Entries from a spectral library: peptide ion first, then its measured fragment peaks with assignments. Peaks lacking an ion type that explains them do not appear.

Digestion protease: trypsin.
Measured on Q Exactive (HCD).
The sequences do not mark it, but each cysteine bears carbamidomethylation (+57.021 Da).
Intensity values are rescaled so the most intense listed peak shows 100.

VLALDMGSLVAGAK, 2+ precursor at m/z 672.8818
m/z = 129.102 i = 29 label = y1-H2O
m/z = 147.113 i = 24 label = y1
m/z = 157.134 i = 27 label = internal LA-CO
m/z = 185.129 i = 21 label = internal LA
m/z = 185.165 i = 100 label = a2
m/z = 213.160 i = 98 label = b2
m/z = 275.171 i = 21 label = y3
m/z = 284.197 i = 69 label = b3
m/z = 346.209 i = 38 label = y4
m/z = 474.743 i = 23 label = y10²⁺
m/z = 685.391 i = 19 label = y8-NH3
m/z = 833.448 i = 26 label = y9
m/z = 948.473 i = 39 label = y10
m/z = 1061.566 i = 27 label = y11
m/z = 1132.595 i = 23 label = y12
Probability: 99%